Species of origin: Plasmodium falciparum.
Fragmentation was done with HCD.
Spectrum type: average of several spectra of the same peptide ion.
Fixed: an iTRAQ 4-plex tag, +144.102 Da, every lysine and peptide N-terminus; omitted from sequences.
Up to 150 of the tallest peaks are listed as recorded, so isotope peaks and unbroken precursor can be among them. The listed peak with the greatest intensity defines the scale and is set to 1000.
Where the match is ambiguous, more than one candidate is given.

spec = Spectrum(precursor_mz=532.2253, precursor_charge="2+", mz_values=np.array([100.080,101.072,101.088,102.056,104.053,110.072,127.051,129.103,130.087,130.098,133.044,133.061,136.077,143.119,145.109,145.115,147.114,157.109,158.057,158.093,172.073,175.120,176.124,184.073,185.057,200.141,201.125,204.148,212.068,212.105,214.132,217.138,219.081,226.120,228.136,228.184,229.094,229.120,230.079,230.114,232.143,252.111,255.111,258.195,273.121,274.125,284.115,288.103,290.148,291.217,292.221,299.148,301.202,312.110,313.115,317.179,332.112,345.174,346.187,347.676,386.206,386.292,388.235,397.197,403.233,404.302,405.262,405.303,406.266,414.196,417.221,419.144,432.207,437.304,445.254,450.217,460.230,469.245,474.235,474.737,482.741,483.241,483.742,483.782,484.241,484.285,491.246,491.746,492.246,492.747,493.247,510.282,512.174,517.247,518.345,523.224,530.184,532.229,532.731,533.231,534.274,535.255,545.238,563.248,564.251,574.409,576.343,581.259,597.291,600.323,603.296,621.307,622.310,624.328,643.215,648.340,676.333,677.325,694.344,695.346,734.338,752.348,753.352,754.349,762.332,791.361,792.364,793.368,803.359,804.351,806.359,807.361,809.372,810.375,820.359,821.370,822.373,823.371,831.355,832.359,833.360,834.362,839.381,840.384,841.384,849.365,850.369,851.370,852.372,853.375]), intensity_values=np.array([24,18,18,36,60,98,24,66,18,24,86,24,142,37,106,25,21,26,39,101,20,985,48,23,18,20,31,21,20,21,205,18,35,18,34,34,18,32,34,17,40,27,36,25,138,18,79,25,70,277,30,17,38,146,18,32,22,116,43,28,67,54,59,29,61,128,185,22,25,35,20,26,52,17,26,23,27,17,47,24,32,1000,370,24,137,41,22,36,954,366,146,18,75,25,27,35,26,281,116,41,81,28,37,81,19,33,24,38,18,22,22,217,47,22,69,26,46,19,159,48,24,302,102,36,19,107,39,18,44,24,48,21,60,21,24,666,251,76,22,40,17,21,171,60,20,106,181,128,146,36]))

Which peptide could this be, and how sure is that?
S[Phospho]MSMIDR (0.99)

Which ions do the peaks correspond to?
175.12: y1; 290.15: y2; 403.23: y3; 534.27: y4; 621.31: y5; 752.35: y6; 312.11: b1; 530.18: b3; 157.11: y1-H2O; 158.09: y1-NH3; 273.12: y2-NH3; 386.21: y3-NH3; 517.25: y4-NH3; 603.30: y5-H2O; 734.34: y6-H2O; 345.17: b2-H3PO4; 432.21: b3-H3PO4; 512.17: b3-H2O; 563.25: b4-H3PO4; 643.22: b4-H2O; 676.33: b5-H3PO4; 791.36: b6-H3PO4; 284.12: a1; 483.24: p-H3PO4^2; 523.22: p-H2O^2; 532.23: p^2; 201.13: internal-ID-CO; 219.08: internal-MS; 229.12: internal-ID; 104.05: Imm-M; 145.11: tag ion; 176.12: y1 isotope; 274.13: y2-NH3 isotope; 313.12: b1 isotope; 483.74: p-H3PO4^2 isotope; 484.24: p-H3PO4^2 2nd isotope; 532.73: p^2 isotope; 533.23: p^2 2nd isotope; 564.25: b4-H3PO4 isotope; 622.31: y5 isotope; 677.33: b5-H3PO4 isotope; 753.35: y6 isotope; 754.35: y6 2nd isotope; 792.36: b6-H3PO4 isotope; 793.37: b6-H3PO4 2nd isotope

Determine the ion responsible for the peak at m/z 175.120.
The signal at m/z 175.120 is annotated y1: the last residue (R), charge 1+.

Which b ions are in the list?
b1 and b3.